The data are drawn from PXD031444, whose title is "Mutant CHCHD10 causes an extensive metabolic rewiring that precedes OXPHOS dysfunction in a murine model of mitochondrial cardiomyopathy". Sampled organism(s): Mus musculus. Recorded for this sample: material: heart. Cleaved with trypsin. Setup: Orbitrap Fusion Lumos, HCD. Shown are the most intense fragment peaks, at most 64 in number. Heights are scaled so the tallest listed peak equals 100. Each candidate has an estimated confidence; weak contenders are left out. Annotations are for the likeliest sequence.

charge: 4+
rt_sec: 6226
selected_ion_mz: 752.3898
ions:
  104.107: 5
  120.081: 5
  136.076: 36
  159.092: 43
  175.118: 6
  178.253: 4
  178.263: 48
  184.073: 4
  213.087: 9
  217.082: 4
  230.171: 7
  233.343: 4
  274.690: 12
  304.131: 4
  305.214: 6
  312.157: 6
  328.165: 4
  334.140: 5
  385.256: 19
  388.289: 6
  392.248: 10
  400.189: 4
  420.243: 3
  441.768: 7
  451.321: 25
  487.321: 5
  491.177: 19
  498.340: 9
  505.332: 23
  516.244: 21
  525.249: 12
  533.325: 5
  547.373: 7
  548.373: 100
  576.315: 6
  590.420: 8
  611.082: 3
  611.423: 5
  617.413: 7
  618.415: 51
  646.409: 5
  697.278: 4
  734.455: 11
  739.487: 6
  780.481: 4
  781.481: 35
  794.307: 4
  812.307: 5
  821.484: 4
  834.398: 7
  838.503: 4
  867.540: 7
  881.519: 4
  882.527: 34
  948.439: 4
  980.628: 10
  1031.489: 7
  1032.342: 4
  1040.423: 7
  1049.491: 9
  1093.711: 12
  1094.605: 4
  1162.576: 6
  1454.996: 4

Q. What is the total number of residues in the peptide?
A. Residue count: 20.

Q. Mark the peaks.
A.
548.373  y2
618.415  b3
159.092  imm. W
136.076  imm. Y
781.481  b4
882.527  b5
451.321  y1
505.332  b2
491.177  int. PDYD
274.690  y2^2+
734.455  y3
392.248  b1
213.087  int. PD
590.420  a3
305.214  tag ion
120.081  imm. F
487.321  b2-18
821.484  y4
217.082  int. DT
1094.605  b7

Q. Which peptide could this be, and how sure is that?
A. (tmtpro)-SLIYTPDYDSFSLDTYSWPK(tmtpro) (near certain, 99%)

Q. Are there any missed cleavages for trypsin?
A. Count: 0.